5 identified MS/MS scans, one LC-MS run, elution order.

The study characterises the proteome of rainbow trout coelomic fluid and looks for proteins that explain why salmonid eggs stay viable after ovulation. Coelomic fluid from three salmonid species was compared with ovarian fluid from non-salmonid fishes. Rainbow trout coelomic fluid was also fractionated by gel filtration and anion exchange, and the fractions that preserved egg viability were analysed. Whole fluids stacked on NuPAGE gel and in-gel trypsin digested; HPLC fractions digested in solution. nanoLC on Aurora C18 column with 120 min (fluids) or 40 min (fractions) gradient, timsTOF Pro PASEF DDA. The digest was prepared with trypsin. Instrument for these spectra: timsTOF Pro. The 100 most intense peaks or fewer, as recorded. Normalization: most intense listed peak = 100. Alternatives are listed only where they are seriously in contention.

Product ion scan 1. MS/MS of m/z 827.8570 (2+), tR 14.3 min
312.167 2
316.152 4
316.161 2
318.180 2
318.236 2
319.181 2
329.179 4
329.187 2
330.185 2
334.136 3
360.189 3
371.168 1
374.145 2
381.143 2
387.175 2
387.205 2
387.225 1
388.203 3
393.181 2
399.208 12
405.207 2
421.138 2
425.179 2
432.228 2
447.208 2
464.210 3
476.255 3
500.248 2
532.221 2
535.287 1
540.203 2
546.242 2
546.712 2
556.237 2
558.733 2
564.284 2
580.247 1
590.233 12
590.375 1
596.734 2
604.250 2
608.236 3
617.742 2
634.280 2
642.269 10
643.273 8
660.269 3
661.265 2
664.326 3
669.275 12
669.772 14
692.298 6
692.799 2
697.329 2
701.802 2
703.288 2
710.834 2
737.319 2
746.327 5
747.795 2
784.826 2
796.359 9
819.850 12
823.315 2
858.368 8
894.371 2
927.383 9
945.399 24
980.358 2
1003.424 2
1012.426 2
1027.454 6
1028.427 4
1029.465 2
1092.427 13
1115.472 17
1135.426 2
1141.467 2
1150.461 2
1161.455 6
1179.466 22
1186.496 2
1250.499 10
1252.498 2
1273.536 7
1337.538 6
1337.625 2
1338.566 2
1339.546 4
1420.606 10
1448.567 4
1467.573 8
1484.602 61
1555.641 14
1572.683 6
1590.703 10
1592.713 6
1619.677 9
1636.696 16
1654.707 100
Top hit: VAFSASM(ox)SNTEDSHR
Confidence: 99%
Monoisotopic mass: 1653.7053 Da; Neutral mass: 1653.699 Da
What each peak is:
| m/z | ion |
|---|---|
| 1654.707 | parent+ |
| 1484.602 | y_13+ |
| 945.399 | y_8+ |
| 1179.466 | y_10+ |
| 1115.472 | y_10-CH4SO+ |
| 669.772 | y_12++ isotope |
| 1555.641 | y_14+ |
| 1092.427 | y_9+ |
| 669.275 | y_12++ |
| 399.208 | y_3+ |
| 590.233 | y_10++ |
| 1420.606 | y_13-CH4SO+ |
| 1250.499 | y_11+ |
| 927.383 | y_8-H2O+ |
| 1467.573 | y_13-NH3+ |
| 858.368 | y_7+ |
| 1273.536 | y_12-CH4SO+ |
| 1161.455 | y_10-H2O+ |
| 1337.538 | y_12+ |
| 692.298 | b_7-H2O+ |
| 660.269 | y_12-H2O++ |
| 476.255 | b_5+ |
| 1012.426 | b_10+ |
| 387.205 | b_4-H2O+ |
| 318.180 | b_3+ |
| 1141.467 | b_11+ |
| 894.371 | b_9-NH3+ |
| 546.712 | y_9++ |
| 405.207 | b_4+ |
| 1186.496 | y_11-CH4SO+ |

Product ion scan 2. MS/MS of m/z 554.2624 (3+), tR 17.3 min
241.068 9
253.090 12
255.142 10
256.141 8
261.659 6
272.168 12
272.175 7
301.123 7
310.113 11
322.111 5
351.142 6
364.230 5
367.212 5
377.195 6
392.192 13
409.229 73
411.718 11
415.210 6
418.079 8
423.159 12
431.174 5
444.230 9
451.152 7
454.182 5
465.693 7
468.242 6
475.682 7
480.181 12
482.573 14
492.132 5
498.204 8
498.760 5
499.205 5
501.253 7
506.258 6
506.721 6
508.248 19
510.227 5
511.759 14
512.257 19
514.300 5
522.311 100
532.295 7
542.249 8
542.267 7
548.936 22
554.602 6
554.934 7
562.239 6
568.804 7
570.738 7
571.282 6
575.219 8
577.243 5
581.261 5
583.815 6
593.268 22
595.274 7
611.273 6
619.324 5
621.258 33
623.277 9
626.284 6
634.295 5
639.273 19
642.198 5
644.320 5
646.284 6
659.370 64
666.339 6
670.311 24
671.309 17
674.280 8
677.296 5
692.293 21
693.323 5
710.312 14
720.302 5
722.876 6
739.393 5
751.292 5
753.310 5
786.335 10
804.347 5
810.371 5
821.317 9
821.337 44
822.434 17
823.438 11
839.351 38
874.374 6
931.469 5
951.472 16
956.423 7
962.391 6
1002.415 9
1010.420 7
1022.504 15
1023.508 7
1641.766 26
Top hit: ESDHGIAEYHIHPR
Confidence: 99%
Monoisotopic mass: 1659.7754 Da; Neutral mass: 1659.765 Da
What each peak is:
| m/z | ion |
|---|---|
| 522.311 | y_4+ |
| 409.229 | y_3+ |
| 659.370 | y_5+ |
| 821.337 | b_8-H2O+ |
| 839.351 | b_8+ |
| 621.258 | b_6-H2O+ |
| 692.293 | b_7-H2O+ |
| 639.273 | b_6+ |
| 822.434 | y_6+ |
| 951.472 | y_7+ |
| 1022.504 | y_8+ |
| 511.759 | y_8++ |
| 710.312 | b_7+ |
| 253.090 | internal DH |
| 310.113 | internal DHG |
| 411.718 | y_6++ |
| 823.438 | y_6+ isotope |
| 255.142 | y_2-NH3+ |
| 1002.415 | b_9+ |
| 272.175 | y_2+ |
| 451.152 | b_4-H2O+ |
| 1023.508 | y_8+ isotope |
| 611.273 | a_6+ |
| 261.659 | y_4++ |

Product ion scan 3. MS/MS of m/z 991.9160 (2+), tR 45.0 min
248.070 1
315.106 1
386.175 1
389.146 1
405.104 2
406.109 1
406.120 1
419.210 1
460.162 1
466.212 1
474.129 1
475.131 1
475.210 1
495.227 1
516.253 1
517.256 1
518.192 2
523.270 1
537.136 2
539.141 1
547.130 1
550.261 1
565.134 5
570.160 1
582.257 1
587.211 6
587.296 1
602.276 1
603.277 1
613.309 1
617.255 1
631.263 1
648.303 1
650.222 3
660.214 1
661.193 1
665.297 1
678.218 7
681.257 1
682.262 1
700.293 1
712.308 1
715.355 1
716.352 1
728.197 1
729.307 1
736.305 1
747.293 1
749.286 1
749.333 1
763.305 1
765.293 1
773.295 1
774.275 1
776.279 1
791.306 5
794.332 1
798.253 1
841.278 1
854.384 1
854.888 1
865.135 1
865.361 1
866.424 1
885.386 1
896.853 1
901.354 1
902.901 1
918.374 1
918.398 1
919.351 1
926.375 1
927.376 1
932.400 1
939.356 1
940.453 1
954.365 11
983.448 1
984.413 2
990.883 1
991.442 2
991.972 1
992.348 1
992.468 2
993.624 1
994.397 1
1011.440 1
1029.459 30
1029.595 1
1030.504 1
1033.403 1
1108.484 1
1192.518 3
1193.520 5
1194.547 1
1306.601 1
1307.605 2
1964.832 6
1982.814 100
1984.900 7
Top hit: C(cam)DEC(cam)ILYPGC(cam)LHGTC(cam)K
Confidence: 90%
Monoisotopic mass: 1981.8155 Da; Neutral mass: 1981.817 Da
What each peak is:
| m/z | ion |
|---|---|
| 1982.814 | parent+ |
| 1029.459 | y_9+ |
| 954.365 | b_7+ |
| 678.218 | b_5+ |
| 565.134 | b_4+ |
| 791.306 | b_6+ |
| 650.222 | a_5+ |
| 1192.518 | y_10+ |
| 518.192 | internal DEC(cam)I |
| 405.104 | b_3+ |
| 715.355 | y_6+ |
| 763.305 | a_6+ |
| 854.384 | y_14++ |
| 716.352 | y_6+ isotope |
| 547.130 | b_4-H2O+ |
| 660.214 | b_5-H2O+ |
| 602.276 | y_5+ |
| 773.295 | b_6-H2O+ |
| 926.375 | a_7+ |
| 406.109 | b_3+ isotope |
| 902.901 | y_15-H2O++ |
| 248.070 | a_2+ |
| 1011.440 | y_9-H2O+ |
| 854.888 | y_14++ isotope |
| 932.400 | y_8+ |
| 1033.403 | b_8-H2O+ |

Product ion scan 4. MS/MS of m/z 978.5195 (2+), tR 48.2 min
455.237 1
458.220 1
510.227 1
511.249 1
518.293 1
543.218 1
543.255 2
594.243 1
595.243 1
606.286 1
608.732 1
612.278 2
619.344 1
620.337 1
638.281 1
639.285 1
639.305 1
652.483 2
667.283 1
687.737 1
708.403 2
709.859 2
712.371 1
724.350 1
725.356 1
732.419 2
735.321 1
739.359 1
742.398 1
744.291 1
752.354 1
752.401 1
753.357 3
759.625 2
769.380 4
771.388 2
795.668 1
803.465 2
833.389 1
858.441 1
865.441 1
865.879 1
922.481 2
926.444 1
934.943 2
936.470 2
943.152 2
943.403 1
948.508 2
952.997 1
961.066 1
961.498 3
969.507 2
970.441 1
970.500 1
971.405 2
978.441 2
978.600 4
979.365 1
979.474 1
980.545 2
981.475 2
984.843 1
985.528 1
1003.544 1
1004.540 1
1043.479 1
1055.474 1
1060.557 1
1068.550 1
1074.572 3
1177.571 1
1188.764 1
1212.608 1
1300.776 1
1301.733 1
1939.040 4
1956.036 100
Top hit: IEANNNIIAEAAITENKK
Confidence: 90%
Monoisotopic mass: 1955.0324 Da; Neutral mass: 1955.024 Da
What each peak is:
| m/z | ion |
|---|---|
| 1956.036 | parent+ |
| 769.380 | b_7+ |
| 1074.572 | y_10+ |
| 732.419 | y_6+ |
| 936.470 | b_9-NH3+ |
| 803.465 | y_7+ |
| 969.507 | parent-H2O++ |
| 619.344 | y_5+ |
| 752.354 | b_7-NH3+ |
| 1003.544 | y_9+ |
| 518.293 | y_4+ |
| 865.441 | b_8-NH3+ |
| 1004.540 | y_9+ isotope |
| 639.285 | b_6-NH3+ |
| 985.528 | y_9-H2O+ |
| 638.281 | b_6-H2O+ |

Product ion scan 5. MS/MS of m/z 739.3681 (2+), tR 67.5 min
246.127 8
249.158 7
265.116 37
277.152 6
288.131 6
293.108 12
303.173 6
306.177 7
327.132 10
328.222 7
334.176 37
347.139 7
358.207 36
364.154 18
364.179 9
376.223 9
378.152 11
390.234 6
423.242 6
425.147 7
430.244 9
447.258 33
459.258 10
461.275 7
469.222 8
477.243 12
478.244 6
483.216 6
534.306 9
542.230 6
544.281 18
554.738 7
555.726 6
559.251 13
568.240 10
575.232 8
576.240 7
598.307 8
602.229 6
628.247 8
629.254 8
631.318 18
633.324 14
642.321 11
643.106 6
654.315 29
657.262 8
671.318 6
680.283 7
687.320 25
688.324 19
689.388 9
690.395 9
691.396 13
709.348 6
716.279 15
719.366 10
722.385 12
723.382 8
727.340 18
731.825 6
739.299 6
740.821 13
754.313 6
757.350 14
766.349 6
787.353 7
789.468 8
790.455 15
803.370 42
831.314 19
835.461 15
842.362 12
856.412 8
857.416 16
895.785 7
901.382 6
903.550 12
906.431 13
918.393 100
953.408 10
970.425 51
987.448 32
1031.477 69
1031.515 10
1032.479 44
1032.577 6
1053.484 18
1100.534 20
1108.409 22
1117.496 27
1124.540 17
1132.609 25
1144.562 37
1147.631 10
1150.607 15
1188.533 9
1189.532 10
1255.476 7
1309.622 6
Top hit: YTLLMVDPDAPSR
Confidence: 90%
Monoisotopic mass: 1476.7283 Da; Neutral mass: 1476.722 Da
What each peak is:
| m/z | ion |
|---|---|
| 970.425 | y_9-NH3+ |
| 265.116 | b_2+ |
| 987.448 | y_9+ |
| 1100.534 | y_10+ |
| 757.350 | y_7+ |
| 642.321 | y_6+ |
| 430.244 | y_4+ |
| 598.307 | y_11-H2O++ |
| 856.412 | y_8+ |